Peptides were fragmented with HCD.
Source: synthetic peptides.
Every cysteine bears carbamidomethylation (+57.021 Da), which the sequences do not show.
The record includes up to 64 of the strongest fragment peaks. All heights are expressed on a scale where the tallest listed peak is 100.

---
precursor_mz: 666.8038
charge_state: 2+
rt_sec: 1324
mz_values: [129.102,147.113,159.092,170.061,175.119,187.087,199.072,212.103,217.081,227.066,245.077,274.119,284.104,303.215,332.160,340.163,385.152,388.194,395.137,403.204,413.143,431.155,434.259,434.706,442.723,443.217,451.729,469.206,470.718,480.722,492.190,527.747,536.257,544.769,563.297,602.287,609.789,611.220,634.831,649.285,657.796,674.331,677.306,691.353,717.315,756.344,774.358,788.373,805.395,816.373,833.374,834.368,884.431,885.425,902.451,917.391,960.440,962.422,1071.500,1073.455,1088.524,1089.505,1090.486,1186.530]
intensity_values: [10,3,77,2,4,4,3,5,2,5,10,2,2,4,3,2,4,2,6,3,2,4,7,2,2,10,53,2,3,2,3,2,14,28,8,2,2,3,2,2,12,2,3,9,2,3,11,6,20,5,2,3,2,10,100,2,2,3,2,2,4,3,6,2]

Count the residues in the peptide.
The peptide is 10 residues long.

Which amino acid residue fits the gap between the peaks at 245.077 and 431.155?
The spacing comes out at 186.078. That corresponds to tryptophan (W), residue mass 186.079.

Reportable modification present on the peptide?
No, none to report.

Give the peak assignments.
147.113 [y1] | 303.215 [y2] | 434.259 [y3] | 563.297 [y4] | 691.353 [y5] | 805.395 [y6] | 403.204 [y6++] | 902.451 [y7] | 451.729 [y7++] | 1088.524 [y8] | 544.769 [y8++] | 602.287 [y9++] | 245.077 [b2] | 431.155 [b3] | 129.102 [y1-H2O] | 674.331 [y5-NH3] | 788.373 [y6-NH3] | 884.431 [y7-H2O] | 885.425 [y7-NH3] | 442.723 [y7-H2O++] | 443.217 [y7-NH3++] | 1071.500 [y8-NH3] | 536.257 [y8-NH3++] | 1186.530 [y9-NH3] | 227.066 [b2-H2O] | 413.143 [b3-H2O] | 217.081 [a2] | 657.796 [prec-H2O++] | 212.103 [internal-PN] | 340.163 [internal-PNQ] | 469.206 [internal-PNQE] | 756.344 [internal-PNQEMR] | 159.092 [imm(W)]

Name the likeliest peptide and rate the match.
EDWPNQEMRK (confidence 99%)

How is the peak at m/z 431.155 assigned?
m/z 431.155 is identified as b3, representing the first 3 residues (EDW), charge 1+.